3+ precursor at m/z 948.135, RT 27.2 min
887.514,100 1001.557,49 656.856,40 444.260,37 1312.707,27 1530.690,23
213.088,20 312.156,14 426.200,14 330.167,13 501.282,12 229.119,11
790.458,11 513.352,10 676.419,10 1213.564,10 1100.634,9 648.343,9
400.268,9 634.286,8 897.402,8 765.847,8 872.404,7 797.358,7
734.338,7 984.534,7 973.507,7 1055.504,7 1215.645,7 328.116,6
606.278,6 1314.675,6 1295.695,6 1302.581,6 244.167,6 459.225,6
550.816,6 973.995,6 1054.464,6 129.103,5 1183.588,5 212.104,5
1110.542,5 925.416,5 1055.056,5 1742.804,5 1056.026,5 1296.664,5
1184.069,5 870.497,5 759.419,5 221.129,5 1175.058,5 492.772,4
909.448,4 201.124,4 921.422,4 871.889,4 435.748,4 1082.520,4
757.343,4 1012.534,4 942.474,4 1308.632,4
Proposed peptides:
- LDTFEQYKGMTTDPDVNPNYIRPK (prob. 99%)
Mods: none | Formula: C126H192N32O41S | Calculated mass: 2841.3643 Da | Backbone bonds with an ion: 19 of 23 | Termini: one end was not made by the enzyme | Residues the ladder does not order: L1-D2, T11-D13, P23-K24
Labelled peaks: 887.514 -> y7; 1001.557 -> y8; 656.856 -> y11++; 444.260 -> y7++; 1312.707 -> y11; 1530.690 -> b13; 213.088 -> int. DP; 312.156 -> b3-H2O; 426.200 -> int. PDVN; 330.167 -> b3; 501.282 -> y8++; 229.119 -> b2; 790.458 -> y6; 513.352 -> y4; 676.419 -> y5; 1213.564 -> b10; 1100.634 -> y9; 648.343 -> y11-NH3++; 400.268 -> y3; 897.402 -> b7; 765.847 -> b13++; 734.338 -> b6; 984.534 -> y8-NH3; 973.507 -> y17++; 1215.645 -> y10; 328.116 -> int. DPD; 606.278 -> b5; 244.167 -> y2; 459.225 -> b4-H2O; 550.816 -> y9++; 129.103 -> y1-H2O; 1183.588 -> y20++; 212.104 -> int. NP; 1110.542 -> y19-NH3++; 1175.058 -> y20-NH3++; 492.772 -> y8-NH3++; 909.448 -> y16++; 201.124 -> a2; 921.422 -> b16++; 871.889 -> b15++; 435.748 -> y7-NH3++; 1082.520 -> b9

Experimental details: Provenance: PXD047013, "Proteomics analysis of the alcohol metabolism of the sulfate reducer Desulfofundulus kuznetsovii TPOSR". Sample organism: Desulfofundulus sp. TPOSR. Sample conditions: strain: TPOSR (DSM 110707); genome: GCF_011393055.1; material: cells; treatment: lactate (20 mM) as electron donor; time: mid-exponential phase. The proteins were cleaved with trypsin. Recorded with HCD fragmentation (instrument: Orbitrap Exploris 480).